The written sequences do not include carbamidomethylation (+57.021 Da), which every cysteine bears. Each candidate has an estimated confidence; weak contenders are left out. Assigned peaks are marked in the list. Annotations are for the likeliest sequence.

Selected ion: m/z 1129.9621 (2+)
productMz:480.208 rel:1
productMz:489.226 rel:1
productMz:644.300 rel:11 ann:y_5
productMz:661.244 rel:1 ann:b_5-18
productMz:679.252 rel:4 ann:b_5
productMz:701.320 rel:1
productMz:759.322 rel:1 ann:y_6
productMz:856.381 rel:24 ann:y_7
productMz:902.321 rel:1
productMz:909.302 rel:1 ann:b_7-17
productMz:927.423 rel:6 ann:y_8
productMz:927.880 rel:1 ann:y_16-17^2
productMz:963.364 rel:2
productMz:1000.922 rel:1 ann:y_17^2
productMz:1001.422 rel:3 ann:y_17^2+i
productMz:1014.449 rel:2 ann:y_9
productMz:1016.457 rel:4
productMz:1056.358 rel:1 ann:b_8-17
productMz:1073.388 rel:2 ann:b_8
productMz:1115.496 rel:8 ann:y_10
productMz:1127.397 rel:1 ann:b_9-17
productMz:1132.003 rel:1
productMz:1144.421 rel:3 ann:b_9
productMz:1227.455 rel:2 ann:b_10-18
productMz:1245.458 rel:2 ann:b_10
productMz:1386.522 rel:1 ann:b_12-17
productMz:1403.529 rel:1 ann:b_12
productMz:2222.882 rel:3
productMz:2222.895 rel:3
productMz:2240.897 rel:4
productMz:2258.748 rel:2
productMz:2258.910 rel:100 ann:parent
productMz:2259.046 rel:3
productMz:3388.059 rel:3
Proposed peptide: EEEQYSCFATSAPDPEYVH (99%)
Modified residues: only the fixed ones
Molecular formula: C98H135N23O37S
Calculated monoisotopic mass: 2257.9110 Da
Precursor error: -0.6 ppm
Explained intensity: 86%
Cleavages seen: 9 of 18
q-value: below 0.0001
Neutral mass: 2257.910 Da
Stretches of unproven order: E3-Y5, S6-F8, P15-H19

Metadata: Digestion enzyme: trypsin. Acquisition was done on timsTOF Pro.